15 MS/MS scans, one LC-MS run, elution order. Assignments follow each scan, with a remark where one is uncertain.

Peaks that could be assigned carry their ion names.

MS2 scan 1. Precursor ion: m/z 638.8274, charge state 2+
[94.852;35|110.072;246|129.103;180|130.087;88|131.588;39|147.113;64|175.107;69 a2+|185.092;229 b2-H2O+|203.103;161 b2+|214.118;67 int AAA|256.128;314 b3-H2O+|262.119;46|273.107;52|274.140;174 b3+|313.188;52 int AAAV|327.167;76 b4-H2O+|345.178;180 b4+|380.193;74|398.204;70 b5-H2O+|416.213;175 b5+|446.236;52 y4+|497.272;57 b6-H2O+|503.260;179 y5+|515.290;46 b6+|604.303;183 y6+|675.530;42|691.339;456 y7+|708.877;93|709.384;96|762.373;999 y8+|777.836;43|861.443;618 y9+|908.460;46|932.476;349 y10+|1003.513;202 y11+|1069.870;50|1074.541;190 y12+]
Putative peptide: TTAAAVASTGPSSR, confident
Modified residues: none
Protein match: Microtubule-associated protein 4 (MAP4, P27816)
Residues: 811-824
Observed mass: 1275.640 Da

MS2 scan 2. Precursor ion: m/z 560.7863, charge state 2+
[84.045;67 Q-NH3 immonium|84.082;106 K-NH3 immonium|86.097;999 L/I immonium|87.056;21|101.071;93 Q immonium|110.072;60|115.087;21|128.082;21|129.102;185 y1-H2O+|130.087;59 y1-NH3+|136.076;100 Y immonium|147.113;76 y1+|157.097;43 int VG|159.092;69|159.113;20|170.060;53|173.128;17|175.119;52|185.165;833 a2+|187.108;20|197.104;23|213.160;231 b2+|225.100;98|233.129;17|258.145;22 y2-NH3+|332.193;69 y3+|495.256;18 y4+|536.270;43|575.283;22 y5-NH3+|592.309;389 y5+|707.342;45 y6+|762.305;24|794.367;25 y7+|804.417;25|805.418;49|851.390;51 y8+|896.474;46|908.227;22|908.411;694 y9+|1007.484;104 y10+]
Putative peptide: IVGGSDPYGQK, confident
Modified residues: none
Protein match: Influenza virus NS1A-binding protein (IVNS1ABP, Q9Y6Y0)
Residues: 467-477
Observed mass: 1119.558 Da

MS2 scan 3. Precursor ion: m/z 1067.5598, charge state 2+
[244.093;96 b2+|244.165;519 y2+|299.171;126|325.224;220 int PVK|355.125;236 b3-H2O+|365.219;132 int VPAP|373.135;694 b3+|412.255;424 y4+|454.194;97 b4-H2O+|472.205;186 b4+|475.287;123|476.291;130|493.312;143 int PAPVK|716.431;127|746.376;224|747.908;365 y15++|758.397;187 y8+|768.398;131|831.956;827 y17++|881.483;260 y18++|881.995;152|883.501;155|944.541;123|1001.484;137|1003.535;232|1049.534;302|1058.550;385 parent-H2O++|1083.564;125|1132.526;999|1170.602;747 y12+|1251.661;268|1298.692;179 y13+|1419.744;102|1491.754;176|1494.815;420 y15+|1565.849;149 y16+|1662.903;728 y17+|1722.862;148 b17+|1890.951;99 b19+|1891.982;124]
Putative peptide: ENEVPAPVKPVTDSTSAPAPK, confident
Modified residues: none
Protein match: Intersectin-1 (ITSN1, Q15811)
Residues: 806-826
Observed mass: 2133.105 Da

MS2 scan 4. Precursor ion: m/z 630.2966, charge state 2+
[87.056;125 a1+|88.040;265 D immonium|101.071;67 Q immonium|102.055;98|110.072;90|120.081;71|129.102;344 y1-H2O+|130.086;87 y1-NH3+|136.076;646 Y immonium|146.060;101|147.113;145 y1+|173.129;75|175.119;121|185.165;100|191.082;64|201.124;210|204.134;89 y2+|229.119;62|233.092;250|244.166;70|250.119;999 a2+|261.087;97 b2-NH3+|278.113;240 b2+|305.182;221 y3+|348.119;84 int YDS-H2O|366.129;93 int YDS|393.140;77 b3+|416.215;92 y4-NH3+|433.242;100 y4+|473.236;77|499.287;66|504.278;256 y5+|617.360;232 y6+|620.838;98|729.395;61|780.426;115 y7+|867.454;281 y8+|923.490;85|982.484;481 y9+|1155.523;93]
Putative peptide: NYDSYLAQTGK, confident
Modified residues: none
Protein match: Prominin-1 (PROM1, O43490)
Residues: 630-640
Observed mass: 1258.579 Da

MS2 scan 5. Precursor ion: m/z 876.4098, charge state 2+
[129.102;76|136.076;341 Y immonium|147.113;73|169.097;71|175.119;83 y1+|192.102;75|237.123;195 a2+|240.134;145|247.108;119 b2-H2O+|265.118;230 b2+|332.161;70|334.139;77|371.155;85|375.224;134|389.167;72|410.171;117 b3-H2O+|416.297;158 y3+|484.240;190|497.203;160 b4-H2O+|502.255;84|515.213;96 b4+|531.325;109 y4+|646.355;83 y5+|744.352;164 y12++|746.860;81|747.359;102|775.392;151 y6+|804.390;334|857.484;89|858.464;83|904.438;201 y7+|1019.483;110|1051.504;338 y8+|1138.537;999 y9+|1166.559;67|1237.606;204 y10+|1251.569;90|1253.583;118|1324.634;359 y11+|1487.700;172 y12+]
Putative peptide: YTYSVSFEEDDKIR, confident
Modified residues: none
Protein match: Transmembrane 9 superfamily member 2 (TM9SF2, Q99805)
Residues: 269-282
Observed mass: 1750.805 Da

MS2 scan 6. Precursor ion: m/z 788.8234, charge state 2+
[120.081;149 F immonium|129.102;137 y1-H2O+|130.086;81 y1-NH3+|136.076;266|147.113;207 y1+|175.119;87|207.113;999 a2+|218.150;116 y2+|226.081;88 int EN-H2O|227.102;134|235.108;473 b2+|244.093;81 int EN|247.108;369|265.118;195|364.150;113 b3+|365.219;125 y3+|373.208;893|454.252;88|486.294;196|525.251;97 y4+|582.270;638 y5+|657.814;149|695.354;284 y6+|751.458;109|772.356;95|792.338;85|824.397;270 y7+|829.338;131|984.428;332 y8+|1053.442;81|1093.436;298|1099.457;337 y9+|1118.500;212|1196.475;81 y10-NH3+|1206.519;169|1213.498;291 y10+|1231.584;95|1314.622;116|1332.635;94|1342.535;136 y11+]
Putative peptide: SFENN(deam)C(cam)EIGC(cam)FAK, fairly confident
Modified residues: deamidation on N5, carbamidomethylation on C6 and carbamidomethylation on C10
Protein match: Eukaryotic translation initiation factor 6 (EIF6, P56537)
Residues: 6-18
Observed mass: 1575.632 Da

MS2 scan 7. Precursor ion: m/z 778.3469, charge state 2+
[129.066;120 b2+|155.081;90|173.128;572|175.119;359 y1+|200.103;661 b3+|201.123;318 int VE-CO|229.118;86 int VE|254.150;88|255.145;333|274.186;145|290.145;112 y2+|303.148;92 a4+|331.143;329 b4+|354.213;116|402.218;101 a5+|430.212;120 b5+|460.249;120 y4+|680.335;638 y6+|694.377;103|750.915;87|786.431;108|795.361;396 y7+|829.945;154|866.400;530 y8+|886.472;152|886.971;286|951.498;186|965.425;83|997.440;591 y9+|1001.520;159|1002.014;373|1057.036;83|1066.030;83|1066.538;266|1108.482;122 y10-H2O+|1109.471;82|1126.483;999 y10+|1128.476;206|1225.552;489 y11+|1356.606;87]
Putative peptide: GAAMVEMADGYAVDR, confident
Modified residues: none
Protein match: Heterogeneous nuclear ribonucleoprotein L (HNRNPL, P14866)
Residues: 420-434
Observed mass: 1554.679 Da

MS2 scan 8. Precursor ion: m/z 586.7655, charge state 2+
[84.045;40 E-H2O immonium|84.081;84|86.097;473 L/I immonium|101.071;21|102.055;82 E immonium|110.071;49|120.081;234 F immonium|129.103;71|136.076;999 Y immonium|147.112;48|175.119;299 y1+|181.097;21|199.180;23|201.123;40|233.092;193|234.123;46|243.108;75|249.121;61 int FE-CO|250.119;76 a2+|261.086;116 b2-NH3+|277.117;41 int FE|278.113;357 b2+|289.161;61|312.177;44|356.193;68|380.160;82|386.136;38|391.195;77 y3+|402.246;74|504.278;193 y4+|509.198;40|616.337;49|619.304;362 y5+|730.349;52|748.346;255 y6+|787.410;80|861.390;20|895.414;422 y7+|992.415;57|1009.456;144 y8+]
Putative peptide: YNFEDLTDR, confident
Modified residues: none
Protein match: WD repeat-containing protein 26 (WDR26, Q9H7D7)
Residues: 512-520
Observed mass: 1171.516 Da

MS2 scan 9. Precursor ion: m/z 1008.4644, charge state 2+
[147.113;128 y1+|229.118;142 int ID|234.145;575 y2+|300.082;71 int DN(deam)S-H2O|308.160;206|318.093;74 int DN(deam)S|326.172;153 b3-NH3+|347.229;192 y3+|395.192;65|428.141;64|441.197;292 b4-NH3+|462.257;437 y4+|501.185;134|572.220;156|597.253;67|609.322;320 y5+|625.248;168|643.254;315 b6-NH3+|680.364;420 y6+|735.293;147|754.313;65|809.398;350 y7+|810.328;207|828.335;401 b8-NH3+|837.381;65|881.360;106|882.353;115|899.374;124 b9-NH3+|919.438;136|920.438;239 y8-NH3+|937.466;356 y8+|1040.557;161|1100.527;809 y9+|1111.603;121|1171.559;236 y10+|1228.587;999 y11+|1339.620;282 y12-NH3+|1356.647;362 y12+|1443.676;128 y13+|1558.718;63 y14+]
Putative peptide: QTIDN(deam)SQGAYQEAFDISK, tentative; else Q(deam)TIDNSQGAYQEAFDISK, tentative
The doubt is over which residue is modified.
Protein match: 14-3-3 protein theta (YWHAQ, P27348)
Residues: 140-157
Observed mass: 2014.914 Da

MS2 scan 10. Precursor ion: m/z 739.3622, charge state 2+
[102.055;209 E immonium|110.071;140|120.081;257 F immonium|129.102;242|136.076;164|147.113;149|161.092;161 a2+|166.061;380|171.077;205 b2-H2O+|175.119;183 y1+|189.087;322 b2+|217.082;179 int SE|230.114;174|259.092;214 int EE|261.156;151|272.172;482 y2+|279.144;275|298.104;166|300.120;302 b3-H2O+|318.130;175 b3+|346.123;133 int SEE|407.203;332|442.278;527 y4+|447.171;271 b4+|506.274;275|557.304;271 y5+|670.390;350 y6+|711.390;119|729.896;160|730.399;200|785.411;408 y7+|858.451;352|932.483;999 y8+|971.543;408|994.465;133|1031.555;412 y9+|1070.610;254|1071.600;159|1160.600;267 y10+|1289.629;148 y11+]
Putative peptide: TSEEVFDLDGIPR, confident
Modified residues: none
Protein match: Serine/threonine-protein phosphatase 2B catalytic subunit beta isoform (PPP3CB, P16298)
Residues: 39-51
Observed mass: 1476.710 Da

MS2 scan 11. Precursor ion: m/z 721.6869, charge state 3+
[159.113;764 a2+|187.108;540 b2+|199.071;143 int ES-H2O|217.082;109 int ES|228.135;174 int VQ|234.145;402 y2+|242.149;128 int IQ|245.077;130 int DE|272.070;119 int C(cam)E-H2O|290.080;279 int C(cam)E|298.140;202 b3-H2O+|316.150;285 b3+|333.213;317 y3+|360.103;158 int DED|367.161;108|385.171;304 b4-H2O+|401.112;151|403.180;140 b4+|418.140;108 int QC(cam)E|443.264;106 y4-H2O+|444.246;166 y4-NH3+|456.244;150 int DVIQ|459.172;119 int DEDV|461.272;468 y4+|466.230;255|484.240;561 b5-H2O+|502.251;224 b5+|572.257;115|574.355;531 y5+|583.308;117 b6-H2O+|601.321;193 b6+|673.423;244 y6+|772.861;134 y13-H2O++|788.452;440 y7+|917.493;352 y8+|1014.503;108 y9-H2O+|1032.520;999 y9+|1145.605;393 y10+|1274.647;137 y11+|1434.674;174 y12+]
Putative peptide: SVESVVQC(cam)EIDEDVIQVSK, confident
Modified residues: carbamidomethylation on C8
Protein match: Spermidine synthase (SRM, P19623)
Residues: 116-134
Observed mass: 2162.039 Da

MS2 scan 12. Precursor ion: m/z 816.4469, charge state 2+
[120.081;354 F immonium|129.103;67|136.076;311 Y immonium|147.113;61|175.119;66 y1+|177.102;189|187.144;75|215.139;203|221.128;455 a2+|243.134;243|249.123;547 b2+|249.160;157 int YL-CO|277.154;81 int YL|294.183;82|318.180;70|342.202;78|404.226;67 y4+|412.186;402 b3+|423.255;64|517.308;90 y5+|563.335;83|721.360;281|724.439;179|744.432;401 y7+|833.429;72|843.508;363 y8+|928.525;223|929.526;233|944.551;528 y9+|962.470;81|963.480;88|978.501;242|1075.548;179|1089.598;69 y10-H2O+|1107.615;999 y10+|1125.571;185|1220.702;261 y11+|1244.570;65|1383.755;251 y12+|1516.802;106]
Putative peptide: TFYLYTVNILSAAR, confident
Modified residues: none
Protein match: DNA-directed RNA polymerase III subunit RPC3 (POLR3C, Q9BUI4)
Residues: 420-433
Observed mass: 1630.879 Da

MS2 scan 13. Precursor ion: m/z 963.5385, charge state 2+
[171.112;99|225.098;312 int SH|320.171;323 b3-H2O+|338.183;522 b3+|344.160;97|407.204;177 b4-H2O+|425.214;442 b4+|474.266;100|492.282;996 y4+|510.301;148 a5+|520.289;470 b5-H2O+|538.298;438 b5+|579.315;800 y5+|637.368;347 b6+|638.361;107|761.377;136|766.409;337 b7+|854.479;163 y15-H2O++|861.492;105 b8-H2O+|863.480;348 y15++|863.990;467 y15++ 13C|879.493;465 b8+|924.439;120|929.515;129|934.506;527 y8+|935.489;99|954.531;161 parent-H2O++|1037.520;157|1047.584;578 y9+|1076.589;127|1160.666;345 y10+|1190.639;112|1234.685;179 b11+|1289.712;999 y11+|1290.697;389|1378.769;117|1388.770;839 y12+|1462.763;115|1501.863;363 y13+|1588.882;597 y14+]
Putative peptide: LSHSLVELLNQISPTFK, confident
Modified residues: none
Protein match: Clustered mitochondria protein homolog (CLUH, O75153)
Residues: 278-294
Observed mass: 1925.062 Da

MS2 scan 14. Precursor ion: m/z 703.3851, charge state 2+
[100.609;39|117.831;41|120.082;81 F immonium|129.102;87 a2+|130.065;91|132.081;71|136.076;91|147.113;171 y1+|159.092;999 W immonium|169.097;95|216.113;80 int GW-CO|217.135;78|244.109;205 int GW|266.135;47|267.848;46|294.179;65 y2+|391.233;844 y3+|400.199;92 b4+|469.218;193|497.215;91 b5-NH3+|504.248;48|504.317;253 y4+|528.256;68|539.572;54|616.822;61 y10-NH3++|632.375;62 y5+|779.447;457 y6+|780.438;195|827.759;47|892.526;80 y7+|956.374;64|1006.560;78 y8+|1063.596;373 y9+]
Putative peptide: VGWGNIFQLPFK, confident
Modified residues: none
Protein match: Protein unc-93 homolog B1 (UNC93B1, Q9H1C4)
Residues: 322-333
Observed mass: 1404.756 Da

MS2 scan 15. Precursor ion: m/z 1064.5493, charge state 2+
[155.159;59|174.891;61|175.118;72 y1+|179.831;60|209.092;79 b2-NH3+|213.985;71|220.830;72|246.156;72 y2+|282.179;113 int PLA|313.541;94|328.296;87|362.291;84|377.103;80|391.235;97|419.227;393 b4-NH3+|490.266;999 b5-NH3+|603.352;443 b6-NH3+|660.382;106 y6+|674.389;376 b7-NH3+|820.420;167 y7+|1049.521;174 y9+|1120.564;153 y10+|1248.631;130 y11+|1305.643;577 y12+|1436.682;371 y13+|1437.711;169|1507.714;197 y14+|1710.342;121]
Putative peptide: QPPLALAMGQATQC(cam)LGLMAR isolated at M+1, fairly confident
Modified residues: carbamidomethylation on C14
Protein match: Ran-binding protein 9 (RANBP9, Q96S59)
Residues: 694-713
Observed mass: 2127.084 Da (M+1 peak)

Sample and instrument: The sample was obtained from Homo sapiens. Experimental condition: run type: fraction series; strain: Hep3B; material: cells; health: hepatocellular carcinoma; method: Q Exactive, data-dependent LC-MS/MS; fraction: fraction 22. The fragmentation method was HCD.